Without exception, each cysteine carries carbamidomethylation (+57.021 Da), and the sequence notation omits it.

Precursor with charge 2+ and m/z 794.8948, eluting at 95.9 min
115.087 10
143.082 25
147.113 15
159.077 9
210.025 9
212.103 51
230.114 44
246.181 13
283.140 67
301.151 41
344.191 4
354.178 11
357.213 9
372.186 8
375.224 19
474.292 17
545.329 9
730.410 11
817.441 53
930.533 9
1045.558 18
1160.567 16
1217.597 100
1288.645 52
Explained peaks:
| m/z | ion |
|---|---|
| 147.113 | y1 |
| 246.181 | y2 |
| 375.224 | y3 |
| 474.292 | y4 |
| 545.329 | y5 |
| 730.410 | y7 |
| 817.441 | y8 |
| 930.533 | y9 |
| 1045.558 | y10 |
| 1217.597 | y12 |
| 1288.645 | y13 |
| 143.082 | b2 |
| 230.114 | b3 |
| 301.151 | b4 |
| 372.186 | b5 |
| 357.213 | y3-H2O |
| 212.103 | b3-H2O |
| 283.140 | b4-H2O |
| 354.178 | b5-H2O |
| 115.087 | a2 |
| 344.191 | a5 |
| 159.077 | int. AS |
Candidate: AASAAGDDLSNAAVEVK, 0.99
PTMs: none; Theoretical neutral mass: 1587.7740 Da; Share of listed intensity explained: 96%; Bonds covered: 13 of 16; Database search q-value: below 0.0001; Source protein: Alanine--tRNA ligase (alaS, Q88EI8); Neutral mass: 1587.775 Da

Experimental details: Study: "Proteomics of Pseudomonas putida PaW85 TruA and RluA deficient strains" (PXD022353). Organism: Pseudomonas putida KT2440. Recorded for this sample: strain: PaW85 (KT2440 isogenic); material: whole cells; genotype: rluA deletion; medium: M9 glucose + casamino acids; time: mid-log phase. The sample was digested using trypsin. Instrument for these spectra: LTQ Orbitrap XL.